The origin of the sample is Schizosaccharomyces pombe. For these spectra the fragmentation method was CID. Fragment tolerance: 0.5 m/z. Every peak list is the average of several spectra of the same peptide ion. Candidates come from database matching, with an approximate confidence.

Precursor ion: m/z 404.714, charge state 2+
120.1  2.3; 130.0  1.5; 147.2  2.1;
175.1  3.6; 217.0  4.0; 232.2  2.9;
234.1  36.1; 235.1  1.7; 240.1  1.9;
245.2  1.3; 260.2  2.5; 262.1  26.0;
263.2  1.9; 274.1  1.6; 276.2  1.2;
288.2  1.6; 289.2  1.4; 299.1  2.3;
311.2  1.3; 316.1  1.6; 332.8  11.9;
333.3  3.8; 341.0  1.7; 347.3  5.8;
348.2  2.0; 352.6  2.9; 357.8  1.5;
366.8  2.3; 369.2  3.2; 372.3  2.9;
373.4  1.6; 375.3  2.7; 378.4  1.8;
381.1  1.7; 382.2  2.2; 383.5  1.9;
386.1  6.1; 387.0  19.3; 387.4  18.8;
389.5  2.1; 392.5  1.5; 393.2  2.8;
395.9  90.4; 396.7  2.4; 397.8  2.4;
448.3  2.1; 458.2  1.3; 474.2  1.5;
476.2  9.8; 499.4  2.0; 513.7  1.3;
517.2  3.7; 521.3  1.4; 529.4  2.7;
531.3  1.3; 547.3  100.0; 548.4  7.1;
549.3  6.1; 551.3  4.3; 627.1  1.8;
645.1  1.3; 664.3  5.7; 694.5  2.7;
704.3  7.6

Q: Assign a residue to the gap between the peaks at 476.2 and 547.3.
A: A residue mass of 71.0, that of alanine (A), matches the observed gap of 71.1.

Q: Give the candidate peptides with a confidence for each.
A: NFAESIK, 99%

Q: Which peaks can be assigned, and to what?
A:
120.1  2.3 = immonium F; 130.0  1.5 = n/a; 147.2  2.1 = y1;
175.1  3.6 = n/a; 217.0  4.0 = n/a; 232.2  2.9 = n/a;
234.1  36.1 = a2; 235.1  1.7 = n/a; 240.1  1.9 = n/a;
245.2  1.3 = n/a; 260.2  2.5 = y2; 262.1  26.0 = b2;
263.2  1.9 = n/a; 274.1  1.6 = n/a; 276.2  1.2 = n/a;
288.2  1.6 = n/a; 289.2  1.4 = n/a; 299.1  2.3 = n/a;
311.2  1.3 = n/a; 316.1  1.6 = n/a; 332.8  11.9 = b3;
333.3  3.8 = n/a; 341.0  1.7 = n/a; 347.3  5.8 = y3;
348.2  2.0 = n/a; 352.6  2.9 = n/a; 357.8  1.5 = n/a;
366.8  2.3 = n/a; 369.2  3.2 = n/a; 372.3  2.9 = n/a;
373.4  1.6 = n/a; 375.3  2.7 = n/a; 378.4  1.8 = n/a;
381.1  1.7 = n/a; 382.2  2.2 = n/a; 383.5  1.9 = n/a;
386.1  6.1 = n/a; 387.0  19.3 = n/a; 387.4  18.8 = n/a;
389.5  2.1 = n/a; 392.5  1.5 = n/a; 393.2  2.8 = n/a;
395.9  90.4 = precursor-H2O^2; 396.7  2.4 = n/a; 397.8  2.4 = n/a;
448.3  2.1 = n/a; 458.2  1.3 = n/a; 474.2  1.5 = n/a;
476.2  9.8 = y4; 499.4  2.0 = n/a; 513.7  1.3 = n/a;
517.2  3.7 = n/a; 521.3  1.4 = n/a; 529.4  2.7 = y5-H2O;
531.3  1.3 = n/a; 547.3  100.0 = y5; 548.4  7.1 = y5+i;
549.3  6.1 = n/a; 551.3  4.3 = n/a; 627.1  1.8 = n/a;
645.1  1.3 = n/a; 664.3  5.7 = n/a; 694.5  2.7 = y6;
704.3  7.6 = n/a

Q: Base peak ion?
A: For m/z 547.3, the assignment is y5: the last 5 residues (AESIK), charge 1+.